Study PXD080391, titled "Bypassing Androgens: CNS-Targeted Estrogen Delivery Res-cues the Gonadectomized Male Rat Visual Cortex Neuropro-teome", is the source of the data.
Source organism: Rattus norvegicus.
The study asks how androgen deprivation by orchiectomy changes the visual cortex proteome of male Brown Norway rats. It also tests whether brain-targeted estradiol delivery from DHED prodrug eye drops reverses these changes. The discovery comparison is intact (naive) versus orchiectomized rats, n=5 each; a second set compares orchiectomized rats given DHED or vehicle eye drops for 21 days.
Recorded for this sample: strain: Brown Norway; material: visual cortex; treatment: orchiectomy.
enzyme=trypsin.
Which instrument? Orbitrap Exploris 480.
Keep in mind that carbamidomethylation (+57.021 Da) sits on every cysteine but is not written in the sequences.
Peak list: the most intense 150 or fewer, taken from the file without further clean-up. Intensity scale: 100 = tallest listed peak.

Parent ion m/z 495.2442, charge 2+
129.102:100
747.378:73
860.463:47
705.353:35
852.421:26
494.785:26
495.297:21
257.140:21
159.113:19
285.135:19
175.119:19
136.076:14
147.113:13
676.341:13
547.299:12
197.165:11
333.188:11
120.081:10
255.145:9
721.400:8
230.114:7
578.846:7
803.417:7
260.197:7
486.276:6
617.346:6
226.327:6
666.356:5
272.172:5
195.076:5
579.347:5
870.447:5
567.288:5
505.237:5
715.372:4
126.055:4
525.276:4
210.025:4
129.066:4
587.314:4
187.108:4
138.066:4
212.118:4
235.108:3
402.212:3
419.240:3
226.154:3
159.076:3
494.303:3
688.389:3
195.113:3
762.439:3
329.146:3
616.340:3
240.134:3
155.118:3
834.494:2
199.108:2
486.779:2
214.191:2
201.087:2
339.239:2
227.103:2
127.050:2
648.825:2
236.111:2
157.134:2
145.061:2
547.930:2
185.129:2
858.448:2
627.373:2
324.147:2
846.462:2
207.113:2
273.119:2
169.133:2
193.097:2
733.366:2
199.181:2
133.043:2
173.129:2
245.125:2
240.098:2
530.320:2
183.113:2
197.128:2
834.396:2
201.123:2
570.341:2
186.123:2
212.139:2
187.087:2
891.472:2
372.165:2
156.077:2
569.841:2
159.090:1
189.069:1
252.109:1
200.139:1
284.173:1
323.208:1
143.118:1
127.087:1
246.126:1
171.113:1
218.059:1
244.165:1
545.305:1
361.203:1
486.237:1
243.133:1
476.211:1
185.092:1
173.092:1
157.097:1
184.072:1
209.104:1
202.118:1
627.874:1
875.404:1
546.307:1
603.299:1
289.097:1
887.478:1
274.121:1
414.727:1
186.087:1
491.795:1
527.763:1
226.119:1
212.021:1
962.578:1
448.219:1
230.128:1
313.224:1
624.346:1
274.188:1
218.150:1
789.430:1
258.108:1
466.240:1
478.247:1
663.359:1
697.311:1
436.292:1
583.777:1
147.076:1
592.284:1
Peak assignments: 175.119 = y1 +R, 333.188 = y3 +AS, 448.219 = y4 +D, 505.237 = y5 +G, 705.353 = y7 +SI, 852.421 = y8 +F, 285.135 = b2 +HF, 372.165 = b3 +S, 245.125 = y2-NH3, 257.140 = a2, 486.237 = precursor-H2O++, 120.081 = immonium F
Top hit: HFSIGDASR
How sure: confident, 99%
Modified residues: none
Molecular formula: C42H64N14O14
Calculated mass: 988.4726 Da
Bond coverage: 7 of 8
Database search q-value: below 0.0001
Precursor neutral mass: 988.474 Da
Residues the ladder does not order: A7-S8
Probable co-eluting peptide: KLAEQFPR (2+, m/z 494.78): 272.172 = y2, 313.224 = b3, 419.240 = y3, 547.299 = y4, 676.341 = y5, 747.378 = y6, 860.463 = y7